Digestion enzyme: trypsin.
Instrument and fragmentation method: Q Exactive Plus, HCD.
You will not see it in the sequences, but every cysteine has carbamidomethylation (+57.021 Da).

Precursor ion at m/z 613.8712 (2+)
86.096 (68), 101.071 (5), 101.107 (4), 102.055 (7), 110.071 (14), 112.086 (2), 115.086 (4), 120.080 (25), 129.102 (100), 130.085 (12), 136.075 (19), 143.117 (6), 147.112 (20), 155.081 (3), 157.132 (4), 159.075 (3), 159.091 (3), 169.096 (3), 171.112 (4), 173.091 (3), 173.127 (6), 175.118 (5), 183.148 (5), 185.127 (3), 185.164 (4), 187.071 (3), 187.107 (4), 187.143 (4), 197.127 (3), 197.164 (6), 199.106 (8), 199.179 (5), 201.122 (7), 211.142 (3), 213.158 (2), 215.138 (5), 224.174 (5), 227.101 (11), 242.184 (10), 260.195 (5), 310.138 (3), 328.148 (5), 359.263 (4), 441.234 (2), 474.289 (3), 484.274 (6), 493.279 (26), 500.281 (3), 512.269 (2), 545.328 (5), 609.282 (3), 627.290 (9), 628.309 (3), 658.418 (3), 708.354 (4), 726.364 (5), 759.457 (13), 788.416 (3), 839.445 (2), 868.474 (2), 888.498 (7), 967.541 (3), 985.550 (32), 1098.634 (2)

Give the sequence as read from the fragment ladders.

Neutral mass 1225.728 Da (precursor m/z 613.8712, 2+).

y series, read from the C-terminus, starting from water plus a proton (19.018):
y1 147.112: +128.094 = K
y2 260.195: +113.083 = L/I
y3 359.263: +99.068 = V
y4 474.289: +115.026 = D
y5 545.328: +71.039 = A
y7 759.457: +214.129 = a gap that fits L/I + T (order open)
y8 888.498: +129.041 = possibly E
y9 985.550: +97.052 = P
y10 1098.634: +113.084 = L/I
The gap from the last y ion to the whole peptide (MH+) is 128.10, which corresponds to K

Stepping through the b ions from the N-terminus, beginning from a proton (1.007):
b2 242.184: +241.177 = a gap that fits K + L/I (order open)
b? 868.474: +626.290 = a gap (residues unknown)
b? 967.541: +99.067 = V
What is left from the last b ion to MH+ less water: 241.18 = a gap that fits K + L/I (order open)

Together the steps give KLP<gap 129.041><gap 214.129>ADVLK, with each open stretch written as its mass. Leu and Ile weigh the same, so both are written L.

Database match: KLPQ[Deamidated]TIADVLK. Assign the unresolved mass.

The gap of 129.041 is Q[Deamidated], calculated 129.043.
The gap of 214.129 is TI, calculated 214.132.
Whole peptide: calculated 1225.728 Da, measured 1225.728.

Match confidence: 0.99
Ions assigned: 86.096 -> imm(L/I), 101.107 -> a1+, 129.102 -> y1-H2O+, 130.085 -> y1-NH3+, 147.112 -> y1+, 157.132 -> int(IA-CO), 159.075 -> int(AD-CO), 183.148 -> int(LP-CO), 185.127 -> int(IA), 185.164 -> int(VL-CO), 187.071 -> int(AD), 187.143 -> int(TI-CO), 197.127 -> int(TI-H2O), 199.106 -> int(PQ[Deamidated]-CO), 211.142 -> int(LP), 213.158 -> int(VL), 215.138 -> int(TI), 224.174 -> b2-H2O+, 227.101 -> int(PQ[Deamidated]), 242.184 -> b2+, 260.195 -> y2+, 310.138 -> int(PQ[Deamidated]T-H2O), 328.148 -> int(PQ[Deamidated]T), 359.263 -> y3+, 441.234 -> int(LPQ[Deamidated]T), 474.289 -> y4+, 484.274 -> b9++, 493.279 -> y9++, 512.269 -> int(PQ[Deamidated]TIA), 545.328 -> y5+, 627.290 -> int(PQ[Deamidated]TIAD), 759.457 -> y7+, 868.474 -> b8+, 888.498 -> y8+, 967.541 -> b9+, 985.550 -> y9+, 1098.634 -> y10+